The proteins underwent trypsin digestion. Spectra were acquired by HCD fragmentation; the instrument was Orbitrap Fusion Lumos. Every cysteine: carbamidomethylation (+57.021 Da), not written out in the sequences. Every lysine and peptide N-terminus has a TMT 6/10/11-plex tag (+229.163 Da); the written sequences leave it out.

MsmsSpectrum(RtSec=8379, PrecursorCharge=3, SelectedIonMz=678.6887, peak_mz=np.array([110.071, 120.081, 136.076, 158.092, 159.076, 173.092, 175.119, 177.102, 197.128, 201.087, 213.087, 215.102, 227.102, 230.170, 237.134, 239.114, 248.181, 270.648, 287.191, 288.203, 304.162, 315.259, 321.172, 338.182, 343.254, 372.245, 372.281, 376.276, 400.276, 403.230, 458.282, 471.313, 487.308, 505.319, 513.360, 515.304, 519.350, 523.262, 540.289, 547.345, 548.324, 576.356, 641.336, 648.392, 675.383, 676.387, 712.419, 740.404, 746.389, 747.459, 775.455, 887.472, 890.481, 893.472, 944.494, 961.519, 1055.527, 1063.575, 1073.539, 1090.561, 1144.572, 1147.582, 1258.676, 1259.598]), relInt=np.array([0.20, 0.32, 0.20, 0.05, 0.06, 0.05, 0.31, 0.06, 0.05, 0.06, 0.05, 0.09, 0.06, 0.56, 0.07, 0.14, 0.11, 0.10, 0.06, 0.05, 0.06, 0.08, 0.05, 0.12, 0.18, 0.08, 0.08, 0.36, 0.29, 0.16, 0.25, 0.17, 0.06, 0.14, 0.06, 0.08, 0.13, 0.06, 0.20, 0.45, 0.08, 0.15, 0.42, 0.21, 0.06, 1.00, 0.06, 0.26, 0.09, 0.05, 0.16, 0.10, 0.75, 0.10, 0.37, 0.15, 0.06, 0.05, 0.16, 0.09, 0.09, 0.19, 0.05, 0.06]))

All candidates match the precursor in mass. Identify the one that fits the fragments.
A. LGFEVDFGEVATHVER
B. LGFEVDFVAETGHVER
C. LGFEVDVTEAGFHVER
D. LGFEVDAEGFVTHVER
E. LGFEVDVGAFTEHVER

Option D: LGFEVDAEGFVTHVER. Matching the b and y ions to the spectrum gives 15 for A, 13 for B, 14 for C, 22 for D and 14 for E.

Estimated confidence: confident, 99%
Annotated peaks:
  110.071 H immonium
  120.081 F immonium
  158.092 y1-NH3
  173.092 internal AE-CO
  175.119 y1
  201.087 internal AE
  215.102 internal VD
  230.170 cleaved tag
  237.134 internal HV
  239.114 internal TH
  270.648 y4(2+)
  304.162 y2
  315.259 a1
  321.172 y5(2+)
  338.182 internal VTH
  343.254 b1
  372.281 a2
  400.276 b2
  403.230 y3
  519.350 a3
  523.262 y4-NH3
  540.289 y4
  547.345 b3
  641.336 y5
  648.392 a4
  676.387 b4
  740.404 y6
  747.459 a5
  775.455 b5
  887.472 y7
  890.481 b6
  944.494 y8
  961.519 b7
  1055.527 y9-H2O
  1073.539 y9
  1090.561 b8
  1144.572 y10
  1147.582 b9
  1259.598 y11
Looks chimeric with: AAVPSGASTGIYEALELR, 3+, precursor 678.71. Ions: y2 288.203, b2 372.245, b3 471.313, b6 712.419, y7 893.472, y9 1063.575